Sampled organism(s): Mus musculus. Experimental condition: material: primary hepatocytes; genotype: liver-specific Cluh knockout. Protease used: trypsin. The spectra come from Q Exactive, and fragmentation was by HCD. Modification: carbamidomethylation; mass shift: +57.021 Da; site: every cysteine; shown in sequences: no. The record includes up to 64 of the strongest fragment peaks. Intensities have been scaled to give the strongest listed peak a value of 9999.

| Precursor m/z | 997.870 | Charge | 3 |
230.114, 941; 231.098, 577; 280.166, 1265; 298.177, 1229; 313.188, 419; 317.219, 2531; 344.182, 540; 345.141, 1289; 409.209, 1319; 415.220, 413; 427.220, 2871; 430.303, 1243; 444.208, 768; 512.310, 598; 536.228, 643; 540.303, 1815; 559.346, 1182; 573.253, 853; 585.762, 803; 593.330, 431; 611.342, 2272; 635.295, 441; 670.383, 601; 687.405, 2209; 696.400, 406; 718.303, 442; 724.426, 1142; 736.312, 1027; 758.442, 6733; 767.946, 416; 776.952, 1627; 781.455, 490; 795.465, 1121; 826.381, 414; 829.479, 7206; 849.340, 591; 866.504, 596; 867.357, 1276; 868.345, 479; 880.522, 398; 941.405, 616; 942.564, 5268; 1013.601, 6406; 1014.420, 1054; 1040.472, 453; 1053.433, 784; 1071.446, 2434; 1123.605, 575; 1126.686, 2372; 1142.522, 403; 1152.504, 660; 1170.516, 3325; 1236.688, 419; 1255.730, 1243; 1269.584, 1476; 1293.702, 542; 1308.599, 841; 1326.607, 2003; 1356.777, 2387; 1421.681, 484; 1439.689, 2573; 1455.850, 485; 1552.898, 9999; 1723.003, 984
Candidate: TQDVEYMFGVVGIPVTEIALAAQELGIK
Match confidence: fairly high, 90%
Modifications: none | Molecular formula: C136H219N31O42S | Theoretical neutral mass: 2990.5675 Da | Observed mass: 2990.588 Da
Assigned peaks:
317.22,y3
430.30,y4
559.35,y5
687.41,y6
758.44,y7
829.48,y8
942.56,y9
1013.60,y10
1126.69,y11
1255.73,y12
1356.78,y13
1455.85,y14
1552.90,y15
776.95,y15^2+
1723.00,y17
230.11,b2
345.14,b3
444.21,b4
573.25,b5
736.31,b6
867.36,b7
1014.42,b8
1071.45,b9
1170.52,b10
1269.58,b11
1326.61,b12
1439.69,b13
670.38,y6-NH3
767.95,y15-H2O^2+
718.30,b6-H2O
849.34,b7-H2O
1053.43,b9-H2O
1152.50,b10-H2O
1308.60,b12-H2O
1421.68,b13-H2O
1142.52,a10
231.10,TE internal
280.17,PVT-H2O internal
298.18,PVT internal
313.19,GVVG internal
344.18,TEI internal
415.22,TEIA internal
427.22,PVTE internal
540.30,PVTEI internal
611.34,PVTEIA internal